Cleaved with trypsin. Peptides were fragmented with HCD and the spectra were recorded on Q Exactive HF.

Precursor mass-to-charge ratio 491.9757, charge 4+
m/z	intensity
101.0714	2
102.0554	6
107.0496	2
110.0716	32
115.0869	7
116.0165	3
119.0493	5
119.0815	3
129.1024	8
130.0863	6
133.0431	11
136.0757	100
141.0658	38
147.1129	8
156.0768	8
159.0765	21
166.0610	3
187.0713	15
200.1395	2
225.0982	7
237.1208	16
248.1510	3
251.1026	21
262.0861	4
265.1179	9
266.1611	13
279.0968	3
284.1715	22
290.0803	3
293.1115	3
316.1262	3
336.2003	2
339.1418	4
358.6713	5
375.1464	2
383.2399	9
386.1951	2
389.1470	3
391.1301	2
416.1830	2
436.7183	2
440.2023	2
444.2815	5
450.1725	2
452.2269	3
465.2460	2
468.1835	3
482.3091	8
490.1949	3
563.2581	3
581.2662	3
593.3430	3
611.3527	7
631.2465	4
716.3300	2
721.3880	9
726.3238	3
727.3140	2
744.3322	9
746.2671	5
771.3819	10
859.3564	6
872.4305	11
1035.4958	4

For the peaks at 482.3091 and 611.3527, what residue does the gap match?
The peaks are 129.0436 apart, matching glutamate (E) with residue mass 129.0426.

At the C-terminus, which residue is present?
Lysine [K].

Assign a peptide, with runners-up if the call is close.
ADYESHNLYTC(cam)EVVHK
Estimated probability: 0.99

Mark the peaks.
136.0757: imm. Y | 110.0716: imm. H | 284.1715: y2 | 251.1026: internal DY-28 | 159.0765: a2 | 187.0713: b2 | 266.1611: y2-18 | 133.0431: imm. C(cam) | 872.4305: y7 | 771.3819: y6 | 383.2399: y3 | 265.1179: internal YT | 147.1129: y1 | 129.1024: y1-18 | 482.3091: y4 | 611.3527: y5 | 225.0982: internal SH | 102.0554: imm. E | 130.0863: y1-17 | 339.1418: internal SHN | 262.0861: internal TC(cam) | 1035.4958: y8 | 290.0803: internal C(cam)E | 279.0968: internal DY | 468.1835: internal ESHN | 389.1470: internal C(cam)EV | 452.2269: internal SHNL | 593.3430: y5-18 | 293.1115: internal YE | 490.1949: internal TC(cam)EV | 436.7183: y7^2+ | 336.2003: internal VVH | 386.1951: y6^2+ | 391.1301: internal TC(cam)E | 465.2460: internal EVVH